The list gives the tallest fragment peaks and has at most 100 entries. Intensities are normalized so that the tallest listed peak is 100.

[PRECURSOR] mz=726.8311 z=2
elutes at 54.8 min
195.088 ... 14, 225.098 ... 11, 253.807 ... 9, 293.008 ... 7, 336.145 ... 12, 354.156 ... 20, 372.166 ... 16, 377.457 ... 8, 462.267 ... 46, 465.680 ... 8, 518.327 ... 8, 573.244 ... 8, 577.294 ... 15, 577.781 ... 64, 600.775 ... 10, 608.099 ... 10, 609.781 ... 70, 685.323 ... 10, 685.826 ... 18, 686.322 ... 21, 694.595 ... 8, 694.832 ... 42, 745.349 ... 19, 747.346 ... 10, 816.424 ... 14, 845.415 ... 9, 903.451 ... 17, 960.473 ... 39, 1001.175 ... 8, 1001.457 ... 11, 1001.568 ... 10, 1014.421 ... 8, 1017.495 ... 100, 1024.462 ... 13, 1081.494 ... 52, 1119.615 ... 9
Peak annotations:
- y4, 462.267
- y5, 577.294
- y11, 1081.494
- y12 2+, 609.781
- b3, 372.166
- b6, 573.244
- y8-CH4SO, 816.424
- y9-CH4SO, 903.451
- y10-CH4SO, 960.473
- y11-CH4SO, 1017.495
- y12-CH4SO 2+, 577.781
- y12-H2O 2+, 600.775
- b3-H2O, 354.156
- b11-CH4SO, 1014.421
- parent-CH4SO 2+, 694.832
Top candidate: FSHGGSGM(ox)VDSISR, fairly confident, 90%
Elemental formula: C59H93N19O22S; Calculated monoisotopic mass: 1451.6463 Da; Mass error: +0.9 ppm; Intensity explained: 69%; Backbone bonds with an ion: 5 of 13; Protein match: Bacteriochlorophyll a protein (fmoA, Q46393); Residues: 225-238; Neutral mass: 1451.648 Da

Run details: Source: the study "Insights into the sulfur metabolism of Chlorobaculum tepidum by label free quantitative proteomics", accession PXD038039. Material from Chlorobaculum tepidum TLS was analysed. Conditions of this sample: material: whole cell lysate; time: 20 hours post incubation. Peptides were generated by digestion with trypsin. Tandem mass spectra were obtained by HCD.